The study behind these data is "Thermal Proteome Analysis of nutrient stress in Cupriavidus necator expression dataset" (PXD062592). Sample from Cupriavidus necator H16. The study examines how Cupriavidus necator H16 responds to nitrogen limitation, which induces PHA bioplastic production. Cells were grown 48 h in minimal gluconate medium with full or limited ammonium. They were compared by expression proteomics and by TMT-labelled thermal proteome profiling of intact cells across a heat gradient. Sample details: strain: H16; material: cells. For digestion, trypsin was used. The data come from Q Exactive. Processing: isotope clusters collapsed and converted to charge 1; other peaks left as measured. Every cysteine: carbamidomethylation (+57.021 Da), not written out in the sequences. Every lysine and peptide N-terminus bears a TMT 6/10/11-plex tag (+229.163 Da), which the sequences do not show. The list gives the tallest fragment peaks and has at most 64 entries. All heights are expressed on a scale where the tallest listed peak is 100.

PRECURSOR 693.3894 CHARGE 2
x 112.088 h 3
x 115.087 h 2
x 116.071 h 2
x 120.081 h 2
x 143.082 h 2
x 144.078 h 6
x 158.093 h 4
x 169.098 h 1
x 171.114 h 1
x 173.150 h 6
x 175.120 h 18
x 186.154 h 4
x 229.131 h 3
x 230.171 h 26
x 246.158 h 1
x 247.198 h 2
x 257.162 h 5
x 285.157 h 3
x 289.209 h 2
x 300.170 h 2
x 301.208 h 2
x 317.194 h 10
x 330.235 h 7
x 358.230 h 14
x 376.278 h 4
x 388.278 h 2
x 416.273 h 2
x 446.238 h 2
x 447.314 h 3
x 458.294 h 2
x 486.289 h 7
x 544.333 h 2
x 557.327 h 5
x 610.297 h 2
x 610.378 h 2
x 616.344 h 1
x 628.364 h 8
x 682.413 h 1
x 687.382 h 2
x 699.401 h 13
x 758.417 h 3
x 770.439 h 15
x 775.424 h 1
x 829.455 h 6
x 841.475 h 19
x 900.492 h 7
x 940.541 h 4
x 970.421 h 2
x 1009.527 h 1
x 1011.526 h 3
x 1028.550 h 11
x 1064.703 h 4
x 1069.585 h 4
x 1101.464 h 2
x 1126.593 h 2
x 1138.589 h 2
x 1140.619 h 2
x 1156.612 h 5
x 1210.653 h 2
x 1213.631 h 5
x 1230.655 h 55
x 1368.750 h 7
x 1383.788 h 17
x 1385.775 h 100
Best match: QQAAAAAVEAAR - 99%
Modified residues: only the fixed ones
Theoretical neutral mass: 1384.7626 Da
Intensity explained: 66%
Backbone bonds with an ion: 11 of 11
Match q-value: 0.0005
Neutral mass: 1384.764 Da
Order taken from the database: none
Ion assignments: y1+ at 175.120, y2+ at 246.158, y3+ at 317.194, y4+ at 446.238, y6+ at 616.344, y7+ at 687.382, y8+ at 758.417, y9+ at 829.455, y10+ at 900.492, y11+ at 1028.550, b1+ at 358.230, b2+ at 486.289, b3+ at 557.327, b4+ at 628.364, b5+ at 699.401, b6+ at 770.439, b7+ at 841.475, b8+ at 940.541, b9+ at 1069.585, b10+ at 1140.619, y1-NH3+ at 158.093, y2-NH3+ at 229.131, y3-NH3+ at 300.170, y11-NH3+ at 1011.526, a1+ at 330.235, a2+ at 458.294, p+ at 1385.775, internal AAAA at 285.157, immonium R-NH3 at 112.088, whole tag at 230.171